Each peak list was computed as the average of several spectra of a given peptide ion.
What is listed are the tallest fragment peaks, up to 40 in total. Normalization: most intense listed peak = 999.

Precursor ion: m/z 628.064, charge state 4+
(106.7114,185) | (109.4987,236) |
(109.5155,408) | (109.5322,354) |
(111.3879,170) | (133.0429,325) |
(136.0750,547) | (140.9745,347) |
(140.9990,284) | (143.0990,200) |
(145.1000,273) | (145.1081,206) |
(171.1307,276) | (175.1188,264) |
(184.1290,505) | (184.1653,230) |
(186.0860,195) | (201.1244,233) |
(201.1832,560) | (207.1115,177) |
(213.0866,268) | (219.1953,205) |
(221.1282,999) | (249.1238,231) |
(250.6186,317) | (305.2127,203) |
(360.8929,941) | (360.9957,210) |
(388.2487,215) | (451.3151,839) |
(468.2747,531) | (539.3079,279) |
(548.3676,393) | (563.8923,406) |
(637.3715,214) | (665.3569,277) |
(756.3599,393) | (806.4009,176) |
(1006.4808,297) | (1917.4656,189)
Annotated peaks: y1 = 451.3151, b1 = 468.2747, b2 = 539.3079, b4 = 756.3599, imm C(cam) = 133.0429, imm Y = 136.0750, intact tag = 305.2127
Rank 1: (itraq8)-YAGC(cam)VSDLNAAC(cam)PDM(ox)LK(itraq8)
Est. probability: 90%
Modifications: an iTRAQ 8-plex tag on the N-terminus, carbamidomethylation on C4, carbamidomethylation on C12, oxidation on M15 and an iTRAQ 8-plex tag on K17 | Molecular formula: C92[13C]14H173N27[15N]2O34S3 | Calculated monoisotopic mass: 2508.2272 Da | Intensity explained: 23% | Protein match: Pathogenesis-related protein 5 (At1g75040, P28493) | Taxon: Arabidopsis thaliana | Stretches of unproven order: G3-C4, V5-L16

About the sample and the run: Source species: Arabidopsis thaliana. Fragmentation type: HCD.